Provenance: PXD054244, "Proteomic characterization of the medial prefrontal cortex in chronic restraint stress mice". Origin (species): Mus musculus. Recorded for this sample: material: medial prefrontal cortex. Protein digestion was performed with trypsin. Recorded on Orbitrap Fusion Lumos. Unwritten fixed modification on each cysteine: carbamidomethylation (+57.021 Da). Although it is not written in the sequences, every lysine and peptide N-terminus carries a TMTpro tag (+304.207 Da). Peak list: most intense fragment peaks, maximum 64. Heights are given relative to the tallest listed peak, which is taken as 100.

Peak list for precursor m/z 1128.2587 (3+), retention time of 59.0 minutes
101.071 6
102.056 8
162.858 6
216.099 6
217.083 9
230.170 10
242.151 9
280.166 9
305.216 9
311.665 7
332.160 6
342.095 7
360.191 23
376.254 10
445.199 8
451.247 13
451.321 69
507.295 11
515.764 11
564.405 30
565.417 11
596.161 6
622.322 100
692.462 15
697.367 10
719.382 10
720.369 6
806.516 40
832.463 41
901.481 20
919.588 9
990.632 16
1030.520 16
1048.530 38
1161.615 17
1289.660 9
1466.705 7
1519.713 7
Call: AMDPLSELQDDLTLDDTSQALNQLK
Certainty: 99%
PTMs: only the fixed ones
Theoretical neutral mass: 3381.7471 Da
Precursor error: +2.1 ppm
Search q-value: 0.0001
From protein: Rho GTPase activating protein 1 (Arhgap1, A2AH25)
Location: 40-64
Taxon: Mus musculus
Precursor neutral mass: 3381.754 Da
Order not fixed by the main ion series: S6-E7, L12-Q19
Peak identities:
101.071 6 imm Q
102.056 8 imm E
162.858 6 unknown
216.099 6 int(SQ)
217.083 9 int(SE)
230.170 10 unknown
242.151 9 int(LQ)
280.166 9 unknown
305.216 9 whole tag
311.665 7 unknown
332.160 6 unknown
342.095 7 unknown
360.191 23 unknown
376.254 10 b1
445.199 8 unknown
451.247 13 unknown
451.321 69 y1
507.295 11 b2
515.764 11 unknown
564.405 30 y2
565.417 11 unknown
596.161 6 unknown
622.322 100 b3
692.462 15 y3
697.367 10 unknown
719.382 10 b4
720.369 6 unknown
806.516 40 y4
832.463 41 b5
901.481 20 b6-18
919.588 9 y5
990.632 16 y6
1030.520 16 b7-18
1048.530 38 b7
1161.615 17 b8
1289.660 9 b9
1466.705 7 unknown
1519.713 7 b11